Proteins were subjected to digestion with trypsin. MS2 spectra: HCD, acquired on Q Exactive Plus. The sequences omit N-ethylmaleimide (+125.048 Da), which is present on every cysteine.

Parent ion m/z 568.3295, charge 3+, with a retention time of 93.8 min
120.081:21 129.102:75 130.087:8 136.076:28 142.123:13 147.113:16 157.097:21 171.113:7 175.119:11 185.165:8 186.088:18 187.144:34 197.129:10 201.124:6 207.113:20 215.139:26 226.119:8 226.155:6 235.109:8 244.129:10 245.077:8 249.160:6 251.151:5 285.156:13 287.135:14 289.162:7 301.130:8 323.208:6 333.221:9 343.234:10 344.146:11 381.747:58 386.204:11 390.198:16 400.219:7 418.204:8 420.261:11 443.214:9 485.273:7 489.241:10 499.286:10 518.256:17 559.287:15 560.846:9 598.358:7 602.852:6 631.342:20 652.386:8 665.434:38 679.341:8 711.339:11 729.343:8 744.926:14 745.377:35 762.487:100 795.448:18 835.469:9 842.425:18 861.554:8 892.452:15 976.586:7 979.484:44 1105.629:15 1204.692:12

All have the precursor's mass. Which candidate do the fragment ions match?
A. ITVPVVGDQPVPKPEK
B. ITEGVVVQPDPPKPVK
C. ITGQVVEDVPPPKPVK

C - ITGQVVEDVPPPKPVK. Matches among the b and y ions: 7 for A, 7 for B and 19 for C.

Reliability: 99%
Identified fragments: 129.10 (y1-H2O), 130.09 (y1-NH3), 147.11 (y1), 186.09 (int(GQ)), 187.14 (a2), 197.13 (b2-H2O), 215.14 (b2), 226.16 (int(PK)), 245.08 (int(ED)), 285.16 (int(GQV)), 287.14 (int(TGQ)), 323.21 (int(PPK)), 333.22 (y6(2+)), 343.23 (y3), 344.15 (int(VED)), 381.75 (y7(2+)), 386.20 (int(TGQV)), 400.22 (b4), 420.26 (int(PPPK)), 443.21 (int(VVED)), 499.29 (b5), 598.36 (b6), 602.85 (y11(2+)), 652.39 (y12(2+)), 665.43 (y6), 744.93 (y14(2+)), 762.49 (y7), 795.45 (y15(2+)), 842.43 (b8), 861.55 (y8), 976.59 (y9), 1105.63 (y10), 1204.69 (y11)
Another precursor seems to contribute: GVSFNIQGGEK (2+), giving 157.10 (b2), 244.13 (b3), 390.20 (y4), 518.26 (y5), 631.34 (y6), 892.45 (y8), 979.48 (y9)